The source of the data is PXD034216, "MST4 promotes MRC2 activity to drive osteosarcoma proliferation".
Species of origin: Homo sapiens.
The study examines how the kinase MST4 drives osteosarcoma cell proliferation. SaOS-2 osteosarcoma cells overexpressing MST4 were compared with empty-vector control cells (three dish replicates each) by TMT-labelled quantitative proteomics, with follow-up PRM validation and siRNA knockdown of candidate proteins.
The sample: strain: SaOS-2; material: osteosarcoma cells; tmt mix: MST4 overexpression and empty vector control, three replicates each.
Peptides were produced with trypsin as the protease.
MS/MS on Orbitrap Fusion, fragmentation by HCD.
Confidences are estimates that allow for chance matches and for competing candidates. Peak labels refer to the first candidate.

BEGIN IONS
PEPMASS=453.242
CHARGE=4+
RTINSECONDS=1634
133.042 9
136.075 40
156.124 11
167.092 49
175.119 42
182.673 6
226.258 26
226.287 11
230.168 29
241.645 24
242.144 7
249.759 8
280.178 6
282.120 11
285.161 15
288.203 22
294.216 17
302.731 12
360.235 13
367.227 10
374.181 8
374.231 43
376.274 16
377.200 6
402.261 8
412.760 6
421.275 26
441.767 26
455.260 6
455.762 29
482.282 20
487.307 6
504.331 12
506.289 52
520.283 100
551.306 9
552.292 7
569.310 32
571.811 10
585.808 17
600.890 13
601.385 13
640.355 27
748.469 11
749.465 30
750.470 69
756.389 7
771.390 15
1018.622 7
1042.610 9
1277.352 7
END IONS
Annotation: 175.119: y(1) +R; 288.203: y(2) +L; 482.282: y(3) +H(+57.02); 241.645: y(3)^2+; 569.310: y(4) +S; 285.161: y(4)^2+; 640.355: y(5) +A; 771.390: y(6) +M; 294.216: b(1)^2+ +(+229.16)-K(+229.16); 374.231: b(2)^2+ +C(+57.02); 455.762: b(3)^2+ +Y; 520.283: b(4)^2+ +E; 585.808: b(5)^2+ +M; 551.306: y(4)-H2O; 552.292: y(4)-NH3; 377.200: y(6)-H2O^2+; 282.120: SH(+57.02) internal; 133.042: Imm-C(cam); 136.075: Imm-Y; 230.168: whole tag
Likeliest peptide: (+229.16)-K(+229.16)C(+57.02)YEMASH(+57.02)LR 0.90
Molecular formula: C72[13C]8H130N20[15N]2O21S2
Theoretical neutral mass: 1808.9431 Da
Backbone bonds with an ion: 9 of 9
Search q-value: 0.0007